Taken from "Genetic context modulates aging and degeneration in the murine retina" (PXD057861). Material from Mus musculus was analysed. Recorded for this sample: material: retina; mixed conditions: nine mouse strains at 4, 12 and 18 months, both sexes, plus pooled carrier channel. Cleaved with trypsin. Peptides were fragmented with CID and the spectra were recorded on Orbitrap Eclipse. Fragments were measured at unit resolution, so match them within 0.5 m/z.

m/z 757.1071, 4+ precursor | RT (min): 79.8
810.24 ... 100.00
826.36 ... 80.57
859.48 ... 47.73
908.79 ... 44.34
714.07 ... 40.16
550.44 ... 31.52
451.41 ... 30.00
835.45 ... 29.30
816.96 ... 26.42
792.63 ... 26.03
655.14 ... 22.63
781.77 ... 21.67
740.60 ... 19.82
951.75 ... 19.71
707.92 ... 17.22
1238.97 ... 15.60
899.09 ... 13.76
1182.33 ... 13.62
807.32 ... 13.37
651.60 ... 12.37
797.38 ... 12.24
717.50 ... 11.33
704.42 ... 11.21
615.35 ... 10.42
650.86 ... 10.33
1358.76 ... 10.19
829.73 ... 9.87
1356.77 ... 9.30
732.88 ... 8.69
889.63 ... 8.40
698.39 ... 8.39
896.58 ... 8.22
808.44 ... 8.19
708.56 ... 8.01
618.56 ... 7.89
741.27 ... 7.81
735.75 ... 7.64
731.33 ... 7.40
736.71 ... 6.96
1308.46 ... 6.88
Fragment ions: 810.24: y12++ | 826.36: b21+++ | 859.48: y13++ | 908.79: y21+++ | 550.44: y2 | 451.41: y1 | 835.45: y19+++ | 792.63: y18+++ | 655.14: b10++ or y15+++ | 781.77: y11++ | 740.60: y17+++ | 951.75: y22+++ | 707.92: y10++ | 1238.97: b21++ | 899.09: b15++ | 1182.33: b20++ | 807.32: b6 | 797.38: b13-H2O++ | 704.42: b11++ | 615.35: y8++ | 650.86: y9++ | 732.88: b12++ | 896.58: y5-H2O | 808.44: b6 isotope | 1308.46: b10
Call: [+42.0106]-MEGYQRPC[+57.0215]DEVGFNADEAHNIVK[+304.2071]
ID confidence: firm
Calculated mass: 3024.4030 Da; Share of listed intensity explained: 77%; Bonds covered: 14 of 22; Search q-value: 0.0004; Protein: Dynein light chain Tctex-type 3 (Dynlt3, P56387); Organism: Mus musculus